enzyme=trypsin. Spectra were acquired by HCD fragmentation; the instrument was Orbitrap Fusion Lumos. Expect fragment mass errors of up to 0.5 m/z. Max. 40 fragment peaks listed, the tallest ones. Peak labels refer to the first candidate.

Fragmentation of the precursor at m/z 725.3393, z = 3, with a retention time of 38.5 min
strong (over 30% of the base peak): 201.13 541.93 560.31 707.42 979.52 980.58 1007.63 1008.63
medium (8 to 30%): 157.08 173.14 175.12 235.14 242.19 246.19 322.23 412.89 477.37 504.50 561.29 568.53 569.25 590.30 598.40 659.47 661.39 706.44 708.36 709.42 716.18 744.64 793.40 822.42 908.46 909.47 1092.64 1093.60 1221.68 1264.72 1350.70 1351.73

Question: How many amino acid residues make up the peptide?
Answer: Residues: 18.

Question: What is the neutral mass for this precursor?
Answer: Computed: 2172.996 Da. Method: (m/z − 1.00728) × 3.

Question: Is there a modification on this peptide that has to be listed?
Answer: No, none to report.

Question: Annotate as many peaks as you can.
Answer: 157.08 (y1-H2O), 175.12 (y1), 322.23 (y2), 412.89 (b7 2+), 477.37 (b8 2+), 541.93 (b9 2+), 590.30 (b5), 598.40 (b10 2+), 709.42 (y5), 744.64 (y12 2+), 908.46 (y7), 909.47 (y7 isotope), 979.52 (y8), 1092.64 (y9), 1093.60 (y9 isotope), 1221.68 (y10), 1350.70 (y11), 1351.73 (y11 isotope)

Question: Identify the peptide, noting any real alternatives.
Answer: KQMAMPHEELAAQEEEFR
Confidence: confident, 99%

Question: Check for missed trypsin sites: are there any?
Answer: After K1; 1 in total.